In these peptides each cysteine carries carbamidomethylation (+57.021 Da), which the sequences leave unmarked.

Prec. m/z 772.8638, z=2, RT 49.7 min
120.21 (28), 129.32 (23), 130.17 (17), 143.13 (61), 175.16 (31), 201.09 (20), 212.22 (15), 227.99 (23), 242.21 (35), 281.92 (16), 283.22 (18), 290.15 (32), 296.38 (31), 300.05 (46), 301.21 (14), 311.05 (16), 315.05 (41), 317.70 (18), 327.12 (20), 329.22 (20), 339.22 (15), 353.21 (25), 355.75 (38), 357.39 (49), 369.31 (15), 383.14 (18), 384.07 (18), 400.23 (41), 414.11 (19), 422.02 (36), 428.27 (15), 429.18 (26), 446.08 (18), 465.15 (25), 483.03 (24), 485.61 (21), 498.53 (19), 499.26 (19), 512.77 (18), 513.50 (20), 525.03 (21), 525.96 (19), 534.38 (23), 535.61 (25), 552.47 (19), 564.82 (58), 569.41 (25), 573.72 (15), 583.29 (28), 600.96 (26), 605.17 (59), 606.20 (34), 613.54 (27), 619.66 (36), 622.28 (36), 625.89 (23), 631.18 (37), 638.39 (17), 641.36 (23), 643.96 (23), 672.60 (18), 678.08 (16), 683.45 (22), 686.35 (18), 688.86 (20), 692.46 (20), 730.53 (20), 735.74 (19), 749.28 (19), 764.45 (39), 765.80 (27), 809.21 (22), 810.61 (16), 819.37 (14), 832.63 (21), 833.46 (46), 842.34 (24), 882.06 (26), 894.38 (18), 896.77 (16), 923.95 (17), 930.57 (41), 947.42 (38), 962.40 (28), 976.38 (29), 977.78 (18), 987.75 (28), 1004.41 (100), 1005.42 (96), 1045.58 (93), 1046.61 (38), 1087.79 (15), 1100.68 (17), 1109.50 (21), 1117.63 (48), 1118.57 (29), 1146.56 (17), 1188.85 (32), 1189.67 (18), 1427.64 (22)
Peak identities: 175.16 y1 +R; 290.15 y2 +D; 534.38 y4 +ED; 605.17 y5 +A; 947.42 y9; 1004.41 y10 +G; 1117.63 y11 +L; 1188.85 y12 +A; 227.99 b3 +GAV; 357.39 b4 +E; 428.27 b5 +A; 339.22 b4-H2O; 329.22 a4; 400.23 a5; 1118.57 y11 isotope; 1189.67 y12 isotope
Sequence: GAVEALGDGGLAEDDR, 99%
Modified residues: none
Theoretical neutral mass: 1543.7114 Da
Intensity explained: 21%
Order not fixed by the main ion series: G1-V3, D8-L11, E13-D14

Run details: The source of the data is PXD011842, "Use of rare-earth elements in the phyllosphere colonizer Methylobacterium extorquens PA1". Organism(s): Methylorubrum extorquens PA1. Recorded for this sample: strain: PA1; material: bacterial cells. Protein digestion was performed with trypsin. Spectra were recorded on Orbitrap Fusion using HCD fragmentation. Fragment masses are of low resolution, good to about 0.5 m/z.